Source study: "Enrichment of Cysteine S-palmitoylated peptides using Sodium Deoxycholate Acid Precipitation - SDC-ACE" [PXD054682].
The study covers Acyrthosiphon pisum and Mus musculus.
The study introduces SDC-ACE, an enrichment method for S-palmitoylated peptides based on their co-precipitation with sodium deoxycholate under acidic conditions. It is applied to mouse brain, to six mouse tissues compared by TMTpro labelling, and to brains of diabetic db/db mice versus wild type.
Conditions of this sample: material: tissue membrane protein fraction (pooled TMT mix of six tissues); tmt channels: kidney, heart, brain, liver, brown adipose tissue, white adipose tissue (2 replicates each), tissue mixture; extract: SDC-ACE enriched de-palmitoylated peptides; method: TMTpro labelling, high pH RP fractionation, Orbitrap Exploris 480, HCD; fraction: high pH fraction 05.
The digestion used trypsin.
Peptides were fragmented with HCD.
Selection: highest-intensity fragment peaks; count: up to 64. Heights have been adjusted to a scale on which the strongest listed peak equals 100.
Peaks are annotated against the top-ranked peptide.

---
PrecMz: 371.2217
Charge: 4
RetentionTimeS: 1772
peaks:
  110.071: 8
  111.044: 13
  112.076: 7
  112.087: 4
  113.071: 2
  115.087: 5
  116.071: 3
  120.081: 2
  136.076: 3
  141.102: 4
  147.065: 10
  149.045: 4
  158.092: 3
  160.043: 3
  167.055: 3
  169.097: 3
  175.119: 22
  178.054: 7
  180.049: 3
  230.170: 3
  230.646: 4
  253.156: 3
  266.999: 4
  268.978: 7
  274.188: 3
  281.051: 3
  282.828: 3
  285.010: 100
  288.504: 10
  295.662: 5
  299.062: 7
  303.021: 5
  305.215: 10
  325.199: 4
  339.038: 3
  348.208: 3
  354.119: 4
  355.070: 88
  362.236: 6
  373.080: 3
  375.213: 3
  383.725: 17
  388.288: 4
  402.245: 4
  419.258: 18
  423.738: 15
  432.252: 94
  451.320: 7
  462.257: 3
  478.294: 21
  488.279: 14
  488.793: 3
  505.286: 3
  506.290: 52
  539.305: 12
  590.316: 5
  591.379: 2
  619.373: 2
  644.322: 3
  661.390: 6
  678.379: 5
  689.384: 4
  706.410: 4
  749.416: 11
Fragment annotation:
m/z 110.071: immonium H
m/z 112.087: immonium R-NH3
m/z 141.102: internal PA-CO
m/z 158.092: y1-NH3
m/z 169.097: internal PA
m/z 175.119: y1
m/z 274.188: y2
m/z 288.504: y7+++
m/z 305.215: tag ion
m/z 325.199: internal PAR
m/z 348.208: y5++
m/z 362.236: b1
m/z 375.213: y6-NH3++
m/z 383.725: y6++
m/z 402.245: y3
m/z 419.258: b2
m/z 423.738: y7-NH3++
m/z 432.252: y7++
m/z 462.257: internal PARH
m/z 478.294: a3
m/z 488.279: b3-H2O
m/z 488.793: y8++
m/z 506.290: b3
m/z 539.305: y4
m/z 590.316: internal PARHQ
m/z 591.379: a4
m/z 619.373: b4
m/z 678.379: y5-NH3
m/z 689.384: internal PARHQV
m/z 749.416: y6-NH3
Plausible peptides: {"[+304.2071]-GGSLPARHQVR": "99%"}
Matched intensity: 52%
Backbone bonds with an ion: 10 of 10
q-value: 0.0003
Protein match: Basement membrane-specific heparan sulfate proteoglycan core protein (Hspg2, E9PZ16)
Protein's organism: Mus musculus
Observed mass: 1480.858 Da